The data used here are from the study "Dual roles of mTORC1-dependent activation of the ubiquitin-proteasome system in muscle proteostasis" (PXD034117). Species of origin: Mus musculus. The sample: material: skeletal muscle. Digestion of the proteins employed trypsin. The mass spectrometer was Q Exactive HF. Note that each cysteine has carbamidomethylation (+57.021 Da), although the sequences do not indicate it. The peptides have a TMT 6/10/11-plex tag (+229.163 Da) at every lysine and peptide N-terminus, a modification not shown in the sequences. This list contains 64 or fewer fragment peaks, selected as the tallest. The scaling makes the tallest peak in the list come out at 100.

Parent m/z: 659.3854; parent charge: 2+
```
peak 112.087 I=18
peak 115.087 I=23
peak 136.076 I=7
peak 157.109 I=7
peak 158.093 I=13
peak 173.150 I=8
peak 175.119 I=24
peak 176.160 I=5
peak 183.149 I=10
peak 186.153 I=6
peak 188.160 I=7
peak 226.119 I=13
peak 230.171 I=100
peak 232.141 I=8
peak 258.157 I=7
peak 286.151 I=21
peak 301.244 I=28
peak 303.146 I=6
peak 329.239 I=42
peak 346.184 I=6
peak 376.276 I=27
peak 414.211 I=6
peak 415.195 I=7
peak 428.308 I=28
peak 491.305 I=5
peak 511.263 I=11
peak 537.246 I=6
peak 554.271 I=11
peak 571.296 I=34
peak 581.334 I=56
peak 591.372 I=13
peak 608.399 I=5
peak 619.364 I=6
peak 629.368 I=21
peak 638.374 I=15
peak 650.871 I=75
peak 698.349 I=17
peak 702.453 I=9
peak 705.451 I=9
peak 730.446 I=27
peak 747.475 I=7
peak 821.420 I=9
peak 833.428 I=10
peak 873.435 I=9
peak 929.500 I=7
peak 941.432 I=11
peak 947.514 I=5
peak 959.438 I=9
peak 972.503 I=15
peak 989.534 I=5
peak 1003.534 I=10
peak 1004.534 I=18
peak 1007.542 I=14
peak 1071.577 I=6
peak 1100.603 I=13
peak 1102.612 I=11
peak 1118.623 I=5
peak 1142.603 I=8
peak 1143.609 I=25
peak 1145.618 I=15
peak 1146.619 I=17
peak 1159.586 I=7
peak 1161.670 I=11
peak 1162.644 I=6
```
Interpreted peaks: {"175.12": "y1", "232.14": "y2", "346.18": "y4", "571.30": "y6", "286.15": "y6++", "989.53": "y9", "329.24": "b1", "428.31": "b2", "591.37": "b3", "747.48": "b4", "157.11": "y1-H2O", "158.09": "y1-NH3", "554.27": "y6-NH3", "873.44": "y8-NH3", "972.50": "y9-NH3", "730.45": "b4-NH3", "301.24": "a1", "650.87": "parent-NH3++", "112.09": "imm(R-NH3)", "136.08": "imm(Y)", "230.17": "whole tag"}
Possible peptides:
#1 VVYRPQGGGR | 99%
PTMs: only the fixed ones | Elemental formula: C55[13C]4H97N18[15N]O15 | Precursor mass error: +3.5 ppm | Explained intensity: 50% | Protein match: Collagen alpha-1(XII) chain (Col12a1, Q60847) | Position in protein: 1028-1037 | Protein's organism: Mus musculus | Neutral mass: 1316.756 Da | Order not fixed by the main ion series: P5-Q6